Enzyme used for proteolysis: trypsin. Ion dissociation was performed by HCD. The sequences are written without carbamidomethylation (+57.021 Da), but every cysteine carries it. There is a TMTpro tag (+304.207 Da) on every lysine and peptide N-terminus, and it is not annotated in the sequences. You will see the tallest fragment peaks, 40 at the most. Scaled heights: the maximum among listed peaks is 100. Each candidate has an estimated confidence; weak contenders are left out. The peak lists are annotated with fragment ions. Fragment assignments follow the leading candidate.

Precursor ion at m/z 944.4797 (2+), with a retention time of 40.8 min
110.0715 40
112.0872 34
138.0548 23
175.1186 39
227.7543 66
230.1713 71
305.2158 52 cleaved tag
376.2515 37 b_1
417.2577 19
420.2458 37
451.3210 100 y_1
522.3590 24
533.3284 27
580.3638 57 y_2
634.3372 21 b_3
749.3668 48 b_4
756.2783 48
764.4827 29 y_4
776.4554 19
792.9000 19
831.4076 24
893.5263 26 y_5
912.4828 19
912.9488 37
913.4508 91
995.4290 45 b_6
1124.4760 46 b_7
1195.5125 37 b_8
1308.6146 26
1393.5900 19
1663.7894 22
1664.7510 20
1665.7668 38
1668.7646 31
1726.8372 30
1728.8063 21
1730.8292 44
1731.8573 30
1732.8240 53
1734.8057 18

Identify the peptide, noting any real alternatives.
AEEDMDEAIEK
Posterior probability: 99%
Close rivals: none

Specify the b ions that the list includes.
b1, b3, b4, b6, b7 and b8.